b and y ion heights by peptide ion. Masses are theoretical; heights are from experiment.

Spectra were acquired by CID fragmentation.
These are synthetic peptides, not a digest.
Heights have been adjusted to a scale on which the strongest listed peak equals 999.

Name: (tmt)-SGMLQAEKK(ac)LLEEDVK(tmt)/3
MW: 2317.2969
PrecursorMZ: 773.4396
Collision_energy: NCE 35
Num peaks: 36
317.202 10 b1
360.210 20 y4²⁺
374.224 10 b2
376.276 679 y1
424.732 30 y5²⁺
475.344 360 y2
481.274 20 y6²⁺
505.264 40 b3
537.816 60 y7²⁺
590.371 420 y3
618.348 60 b4
622.869 480 y8²⁺
679.389 999 b10²⁺
686.916 70 y9²⁺
719.414 480 y4
735.931 969 b11²⁺
746.407 130 b5
751.437 170 y10²⁺
786.956 110 y11²⁺
800.453 519 b12²⁺
817.444 60 b6
848.456 749 y5
850.985 150 y12²⁺
864.974 410 b13²⁺
907.527 70 y13²⁺
922.487 609 b14²⁺
946.487 30 b7
961.540 549 y6
972.021 340 b15²⁺
973.047 679 y14²⁺
1001.558 40 y15²⁺
1074.624 260 y7
1244.730 90 y8
1357.771 50 b10
1372.825 20 y9
1470.855 20 b11

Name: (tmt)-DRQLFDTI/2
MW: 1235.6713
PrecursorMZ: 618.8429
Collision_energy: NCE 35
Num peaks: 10
345.197 40 b1
371.724 20 b4²⁺
445.258 40 b5²⁺
501.298 20 b2
502.772 999 b6²⁺
553.296 100 b7²⁺
736.388 110 y6
889.509 10 b5
892.489 30 y7
1004.536 10 b6

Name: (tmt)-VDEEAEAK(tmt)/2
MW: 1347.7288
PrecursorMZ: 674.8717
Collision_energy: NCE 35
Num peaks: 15
329.239 270 b1
376.276 350 y1
388.721 30 y5²⁺
444.266 999 b2
447.313 779 y2
573.308 320 b3
576.355 180 y3
647.393 709 y4
702.351 400 b4
773.388 210 b5
776.435 380 y5
902.430 619 b6
905.478 779 y6
973.468 180 b7
1020.505 549 y7

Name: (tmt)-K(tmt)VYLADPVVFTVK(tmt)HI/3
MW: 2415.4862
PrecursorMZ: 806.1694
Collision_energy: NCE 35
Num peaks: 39
269.161 20 y2
343.752 30 b2²⁺
413.771 10 y5²⁺
425.284 60 b3²⁺
481.826 50 b4²⁺
487.305 30 y6²⁺
517.344 50 b5²⁺
536.839 90 y7²⁺
574.858 999 b6²⁺
586.374 50 y8²⁺
587.428 60 b1
623.384 90 b7²⁺
626.419 200 y3
634.900 270 y9²⁺
672.918 190 b8²⁺
686.497 80 b2
692.414 60 y10²⁺
722.452 240 b9²⁺
725.487 170 y4
727.932 90 y11²⁺
784.474 270 y12²⁺
795.987 40 b10²⁺
826.535 80 y5
846.510 60 b11²⁺
849.560 20 b3
866.006 10 y13²⁺
896.045 40 b12²⁺
915.540 10 y14²⁺
962.644 20 b4
973.603 120 y6
1033.681 40 b5
1072.672 70 y7
1074.674 210 b13²⁺
1143.203 20 b14²⁺
1148.708 210 b6
1171.740 10 y8
1268.793 230 y9
1383.820 10 y10
1454.857 30 y11

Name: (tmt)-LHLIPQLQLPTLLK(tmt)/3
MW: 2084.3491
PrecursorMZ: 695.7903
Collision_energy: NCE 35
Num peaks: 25
376.276 130 y1
400.776 150 y5²⁺
457.318 50 y6²⁺
466.300 40 b6²⁺
480.313 10 b2
489.360 250 y2
522.842 70 b7²⁺
577.889 20 y8²⁺
586.871 420 b8²⁺
593.397 60 b3
602.444 60 y3
643.413 729 b9²⁺
703.492 30 y4
706.481 420 b4
742.464 50 b11²⁺
799.006 220 b12²⁺
800.544 999 y5
855.548 180 b13²⁺
913.628 100 y6
931.593 20 b6
1041.687 40 y7
1044.677 20 b7
1154.771 20 y8
1172.735 30 b8
1285.819 80 b9

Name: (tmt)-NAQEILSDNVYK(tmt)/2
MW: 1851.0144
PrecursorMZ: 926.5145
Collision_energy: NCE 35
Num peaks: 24
344.213 160 b1
376.276 210 y1
415.250 120 b2
539.339 360 y2
543.309 230 b3
638.407 90 y3
655.364 40 y9²⁺
672.351 629 b4
752.450 999 y4
754.912 10 y11²⁺
785.435 539 b5
867.477 170 y5
898.520 450 b6
954.509 490 y6
985.552 120 b7
1067.593 509 y7
1100.578 769 b8
1180.677 330 y8
1214.621 170 b9
1309.720 160 y9
1313.690 220 b10
1437.779 80 y10
1476.753 150 b11
1508.816 110 y11

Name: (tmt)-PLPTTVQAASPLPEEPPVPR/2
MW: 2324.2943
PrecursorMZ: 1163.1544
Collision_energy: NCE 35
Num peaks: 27
440.307 300 b2
468.293 20 y4
565.346 999 y5
638.407 80 b4
694.388 110 y6
739.455 170 b5
838.524 220 b6
920.484 340 y8
966.582 290 b7
1033.568 30 y9
1037.619 290 b8
1108.656 340 b9
1130.620 420 y10
1195.688 410 b10
1217.652 350 y11
1288.690 280 y12
1292.741 10 b11
1359.727 250 y13
1405.825 280 b12
1487.785 250 y14
1586.854 130 y15
1631.921 120 b14
1687.901 90 y16
1760.963 440 b15
1788.949 30 y17
1886.002 629 y18
1999.086 30 y19

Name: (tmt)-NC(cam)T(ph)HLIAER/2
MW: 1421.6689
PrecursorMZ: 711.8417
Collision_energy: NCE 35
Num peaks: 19
304.162 40 y2
344.213 70 b1
375.199 220 y3
411.662 20 b4²⁺
468.204 20 b5²⁺
488.283 210 y4
504.244 40 b2
560.265 60 b7²⁺
601.367 170 y5
624.786 80 b8²⁺
685.258 70 b3
738.426 999 y6
822.317 70 b4
919.440 10 y7
935.401 170 b5
1048.485 280 b6
1079.470 30 y8
1119.522 60 b7
1248.565 130 b8

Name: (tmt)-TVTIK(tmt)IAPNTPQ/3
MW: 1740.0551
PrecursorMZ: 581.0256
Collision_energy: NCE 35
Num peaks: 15
244.129 120 y2
345.177 20 y3
430.286 10 b2
501.342 80 b5²⁺
531.334 100 b3
549.329 30 y8²⁺
556.273 230 y5
557.884 230 b6²⁺
593.402 999 b7²⁺
627.310 50 y6
641.929 20 b8²⁺
698.950 90 b9²⁺
740.394 100 y7
749.474 789 b10²⁺
798.000 10 b11²⁺

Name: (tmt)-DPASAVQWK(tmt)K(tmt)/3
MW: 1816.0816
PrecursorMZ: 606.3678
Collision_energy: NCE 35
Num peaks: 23
188.642 10 y1²⁺
345.197 539 b1
367.270 50 y2²⁺
376.276 140 y1
442.250 10 b2
460.310 100 y3²⁺
513.287 20 b3
524.339 200 y4²⁺
573.874 110 y5²⁺
600.319 140 b4
609.392 10 y6²⁺
652.908 110 y7²⁺
671.356 120 b5
688.427 20 y8²⁺
721.414 90 b9²⁺
733.534 80 y2
736.953 999 y9²⁺
770.425 100 b6
898.483 60 b7
919.613 70 y3
1047.672 50 y4
1084.562 20 b8
1146.740 10 y5

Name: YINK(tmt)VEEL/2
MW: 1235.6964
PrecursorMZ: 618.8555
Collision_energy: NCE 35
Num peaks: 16
261.145 50 y2
277.155 30 b2
374.731 30 b4²⁺
390.187 50 y3
391.198 30 b3
424.266 40 b5²⁺
480.782 80 y6²⁺
488.787 290 b6²⁺
489.255 220 y4
537.324 40 y7²⁺
553.308 999 b7²⁺
748.456 180 b4
846.513 70 y5
847.524 300 b5
960.556 140 y6
976.567 260 b6

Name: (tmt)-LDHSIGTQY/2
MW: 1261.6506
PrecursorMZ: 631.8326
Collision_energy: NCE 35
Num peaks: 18
310.140 70 y2
341.690 80 b4²⁺
343.254 10 b1
398.232 50 b5²⁺
411.187 20 y3
426.742 160 b6²⁺
458.281 90 b2
468.209 470 y4
477.266 230 b7²⁺
541.296 999 b8²⁺
581.293 70 y5
595.340 180 b3
668.325 50 y6
682.372 210 b4
795.456 430 b5
805.384 30 y7
852.478 140 b6
953.525 140 b7

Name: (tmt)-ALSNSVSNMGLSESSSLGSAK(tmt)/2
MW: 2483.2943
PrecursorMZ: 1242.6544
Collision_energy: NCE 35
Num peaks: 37
376.276 150 y1
414.291 180 b2
447.313 130 y2
501.323 160 b3
534.345 160 y3
591.366 519 y4
615.366 330 b4
702.398 569 b5
704.450 240 y5
791.482 300 y6
801.467 559 b6
842.425 20 y15²⁺
878.514 310 y7
888.499 320 b7
935.475 10 y17²⁺
965.547 819 y8
1002.542 649 b8
1094.589 330 y9
1133.582 709 b9
1181.621 969 y10
1190.604 390 b10
1294.705 220 y11
1303.688 579 b11
1351.727 999 y12
1390.720 200 b12
1482.767 450 y13
1519.762 350 b13
1596.810 310 y14
1606.794 130 b14
1683.842 819 y15
1693.826 100 b15
1780.859 100 b16
1782.911 150 y16
1869.943 160 y17
1893.943 140 b17
1950.964 80 b18
1983.985 100 y18